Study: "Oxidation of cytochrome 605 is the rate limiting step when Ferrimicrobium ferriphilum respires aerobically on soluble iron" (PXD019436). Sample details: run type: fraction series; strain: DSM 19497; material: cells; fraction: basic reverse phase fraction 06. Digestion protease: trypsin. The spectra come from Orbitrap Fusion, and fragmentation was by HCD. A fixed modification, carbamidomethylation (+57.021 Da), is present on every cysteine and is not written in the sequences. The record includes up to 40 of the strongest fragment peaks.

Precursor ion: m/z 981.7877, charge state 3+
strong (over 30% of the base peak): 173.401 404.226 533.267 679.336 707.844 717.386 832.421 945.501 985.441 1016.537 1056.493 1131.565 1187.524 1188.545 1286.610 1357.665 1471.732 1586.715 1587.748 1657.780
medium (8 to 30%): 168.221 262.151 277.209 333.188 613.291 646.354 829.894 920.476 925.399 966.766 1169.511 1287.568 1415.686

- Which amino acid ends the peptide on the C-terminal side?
  Residue: arginine (R).

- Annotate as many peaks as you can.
  262.15 y2 +SR; 333.19 y3 +A; 404.23 y4 +A; 533.27 y5 +E; 646.35 y6 +L; 717.39 y7 +A; 832.42 y8 +D; 945.50 y9 +I; 1016.54 y10 +A; 1131.57 y11 +D; 1357.67 y13 +PE; 679.34 y13^2; 707.84 y14^2 +G; 1471.73 y15 +G; 1657.78 y17 +AD; 613.29 b6; 985.44 b10; 1056.49 b11 +A; 1187.52 b12 +M; 1286.61 b13 +V; 1586.72 b17; 1169.51 b12-H2O

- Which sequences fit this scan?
  VEDPATGDSIAMVADGGPEDAIDALEAASR (secure)

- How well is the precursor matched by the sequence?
  A theoretical m/z of 981.7890 puts the error at -1.3 ppm.